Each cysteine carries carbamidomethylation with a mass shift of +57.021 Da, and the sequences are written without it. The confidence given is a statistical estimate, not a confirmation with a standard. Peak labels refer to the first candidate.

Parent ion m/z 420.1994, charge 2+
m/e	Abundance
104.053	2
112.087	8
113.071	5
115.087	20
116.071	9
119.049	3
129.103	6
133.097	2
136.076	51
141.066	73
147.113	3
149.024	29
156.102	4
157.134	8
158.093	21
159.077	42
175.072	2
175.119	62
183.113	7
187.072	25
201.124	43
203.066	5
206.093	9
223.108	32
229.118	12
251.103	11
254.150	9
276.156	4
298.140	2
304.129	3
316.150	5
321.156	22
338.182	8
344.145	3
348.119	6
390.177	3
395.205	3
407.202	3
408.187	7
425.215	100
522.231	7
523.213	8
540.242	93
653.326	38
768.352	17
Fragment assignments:
* 112.087 = R-NH3 immonium
* 136.076 = Y immonium
* 158.093 = y1-NH3
* 159.077 = a2
* 175.072 = internal DS-CO
* 175.119 = y1
* 187.072 = b2
* 201.124 = internal DI-CO
* 203.066 = internal DS
* 223.108 = internal SY-CO
* 229.118 = internal DI
* 251.103 = internal SY
* 298.140 = internal IDS-H2O
* 316.150 = internal IDS
* 321.156 = y2-NH3
* 338.182 = y2
* 344.145 = internal DID
* 407.202 = y3-H2O
* 408.187 = y3-NH3
* 425.215 = y3
* 522.231 = y4-H2O
* 523.213 = y4-NH3
* 540.242 = y4
* 653.326 = y5
* 768.352 = y6
Best match: ADIDSYR
Confidence: near certain
Bond coverage: 6 of 6 | Source protein: Tenascin (Tnc, Q80YX1) | Observed mass: 838.384 Da

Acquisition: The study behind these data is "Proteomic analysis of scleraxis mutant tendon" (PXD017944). Derived from Mus musculus. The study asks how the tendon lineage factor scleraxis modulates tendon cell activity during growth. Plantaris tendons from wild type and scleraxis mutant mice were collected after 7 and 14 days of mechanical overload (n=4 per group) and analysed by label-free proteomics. Experimental condition: material: plantaris tendon; genotype: scleraxis mutant; treatment: mechanical overload; time: 14 days overload; extract: 4 M guanidine-HCl soluble fraction. Proteins were subjected to digestion with trypsin. Instrument | Q Exactive.